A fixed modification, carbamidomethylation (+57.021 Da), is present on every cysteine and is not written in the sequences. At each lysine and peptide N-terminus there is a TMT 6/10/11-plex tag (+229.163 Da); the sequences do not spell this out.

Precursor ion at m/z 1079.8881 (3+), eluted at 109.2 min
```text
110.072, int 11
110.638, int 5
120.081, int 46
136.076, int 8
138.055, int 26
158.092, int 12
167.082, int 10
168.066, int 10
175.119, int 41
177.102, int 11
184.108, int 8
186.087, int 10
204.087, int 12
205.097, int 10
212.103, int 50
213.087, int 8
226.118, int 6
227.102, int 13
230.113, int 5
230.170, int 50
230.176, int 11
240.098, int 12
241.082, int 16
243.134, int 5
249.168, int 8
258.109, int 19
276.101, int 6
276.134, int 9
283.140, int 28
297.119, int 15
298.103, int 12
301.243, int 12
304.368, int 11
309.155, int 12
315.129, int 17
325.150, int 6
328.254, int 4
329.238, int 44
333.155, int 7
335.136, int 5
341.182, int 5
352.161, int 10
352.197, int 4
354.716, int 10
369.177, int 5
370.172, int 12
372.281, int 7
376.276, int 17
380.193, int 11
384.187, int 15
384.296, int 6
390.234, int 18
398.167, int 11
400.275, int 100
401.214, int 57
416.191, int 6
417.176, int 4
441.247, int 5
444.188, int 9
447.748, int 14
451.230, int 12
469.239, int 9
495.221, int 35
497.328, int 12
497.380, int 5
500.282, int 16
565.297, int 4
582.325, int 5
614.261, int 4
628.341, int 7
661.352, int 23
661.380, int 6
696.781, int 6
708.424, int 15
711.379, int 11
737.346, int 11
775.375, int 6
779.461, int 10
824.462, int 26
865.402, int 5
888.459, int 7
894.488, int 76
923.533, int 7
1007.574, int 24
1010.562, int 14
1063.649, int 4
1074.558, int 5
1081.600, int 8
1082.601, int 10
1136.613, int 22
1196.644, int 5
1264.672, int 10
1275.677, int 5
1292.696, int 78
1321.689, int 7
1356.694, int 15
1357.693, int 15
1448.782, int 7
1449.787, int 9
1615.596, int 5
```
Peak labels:
175.12	y1 +R
401.21	y3 +PE
500.28	y4 +V
628.34	y5 +Q
775.38	y6 +M(+15.99)
888.46	y7 +I
1074.56	y9 +SV
1356.69	y12 +PNA
329.24	b1 +V
400.28	b2 +A
497.33	b3 +P
708.42	b5 +PN
779.46	b6 +A
894.49	b7 +D
1007.57	b8 +L
1136.61	b9 +E
1264.67	b10 +Q
1321.69	b11 +G
158.09	y1-NH3
384.19	y3-NH3
711.38	y6-CH4SO
824.46	y7-CH4SO
923.53	y8-CH4SO
1010.56	y9-CH4SO
1081.60	y10-CH4SO
1292.70	y12-CH4SO
1448.78	y14-CH4SO
301.24	a1
372.28	a2
283.14	internal PNA
297.12	internal EQG-H2O
309.16	internal PPN
315.13	internal EQG
333.16	internal QGF
370.17	internal PNAS
380.19	internal APPN
398.17	internal PNAD
469.24	internal PNASV
495.22	internal PPNAD
582.33	internal PNASVI
120.08	imm. F
230.17	cleaved tag
1082.60	y10-CH4SO M+1
1357.69	y12 M+1
1449.79	y14-CH4SO M+1
Peptide call: VAPPNADLEQGFQEGVPNASVIM(+15.99)QVPER (almost certain, 99%)
Elemental formula: C138[13C]4H226N37[15N]O46S; Calculated monoisotopic mass: 3236.6339 Da; Error: +2.7 ppm; Matched intensity: 64%; Bond coverage: 18 of 27; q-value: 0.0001; From protein: Mitochondrial fission factor (MFF, Q9GZY8); Residues: 55-82; Residues the ladder does not order: P4-N5, F12-V16, P17-A19, S20-V21, P26-E27

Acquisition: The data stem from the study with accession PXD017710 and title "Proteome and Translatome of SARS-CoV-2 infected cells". The biological material was derived from Homo sapiens. Conditions of this sample: run type: fraction series; material: cells; fraction: 3. The protease used was trypsin. Measured on Q Exactive HF (HCD).